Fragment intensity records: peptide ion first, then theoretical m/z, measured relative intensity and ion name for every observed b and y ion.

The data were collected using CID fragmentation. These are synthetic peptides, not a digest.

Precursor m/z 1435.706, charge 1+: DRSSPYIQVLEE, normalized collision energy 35
819.400 | 10 [b_7] / 947.458 | 20 [b_8] / 990.514 | 10 [y_8] / 1046.526 | 20 [b_9] / 1159.611 | 40 [b_10]
1288.653 | 250 [b_11] / 1320.679 | 999 [y_11]

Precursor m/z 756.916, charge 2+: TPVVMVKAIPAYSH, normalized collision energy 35
243.109 | 60 [y_2] / 298.176 | 50 [b_3] / 379.695 | 20 [y_7²⁺] / 397.245 | 90 [b_4] / 406.172 | 70 [y_3]
477.209 | 30 [y_4] / 528.285 | 130 [b_5] / 558.797 | 20 [y_10²⁺] / 574.262 | 999 [y_5] / 608.331 | 120 [y_11²⁺]
627.353 | 220 [b_6] / 657.866 | 110 [y_12²⁺] / 679.381 | 30 [b_13²⁺] / 687.346 | 190 [y_6] / 706.392 | 50 [y_13²⁺]
826.486 | 180 [b_8] / 886.478 | 340 [y_8] / 939.570 | 709 [b_9] / 985.547 | 190 [y_9] / 1036.622 | 20 [b_10]
1107.659 | 50 [b_11] / 1116.587 | 240 [y_10] / 1215.655 | 70 [y_11] / 1270.723 | 170 [b_12] / 1314.724 | 30 [y_12]
1357.755 | 170 [b_13]

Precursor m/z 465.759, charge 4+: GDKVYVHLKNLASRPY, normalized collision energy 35
182.081 | 14 [y_1] / 279.134 | 28 [y_2] / 297.156 | 14 [y_5²⁺] / 353.698 | 28 [y_6²⁺] / 354.542 | 14 [y_9³⁺]
385.549 | 28 [b_10³⁺] / 400.219 | 305 [b_4] / 423.243 | 291 [b_11³⁺] / 435.235 | 55 [y_3] / 446.922 | 83 [b_12³⁺]
456.751 | 97 [b_8²⁺] / 474.767 | 14 [y_8²⁺] / 475.933 | 14 [b_13³⁺] / 487.605 | 42 [y_12³⁺] / 520.798 | 208 [b_9²⁺]
522.267 | 999 [y_4] / 527.967 | 55 [b_14³⁺] / 531.309 | 83 [y_9²⁺] / 560.318 | 125 [b_15³⁺] / 563.282 | 250 [b_5]
577.819 | 55 [b_10²⁺] / 593.304 | 291 [y_5] / 599.838 | 125 [y_10²⁺] / 601.669 | 28 [y_15³⁺] / 634.362 | 55 [b_11²⁺]
649.372 | 42 [y_11²⁺] / 662.351 | 55 [b_6] / 669.880 | 14 [b_12²⁺] / 706.388 | 28 [y_6] / 820.431 | 28 [y_7]

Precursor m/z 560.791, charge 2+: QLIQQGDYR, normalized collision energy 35
242.150 | 285 [b_2] / 338.182 | 642 [y_2] / 355.234 | 214 [b_3] / 383.678 | 642 [y_6²⁺] / 440.220 | 357 [y_7²⁺]
453.209 | 143 [y_3] / 483.293 | 143 [b_4] / 510.231 | 999 [y_4] / 611.351 | 71 [b_5] / 638.289 | 714 [y_5]
766.348 | 642 [y_6] / 783.400 | 143 [b_7] / 879.432 | 428 [y_7]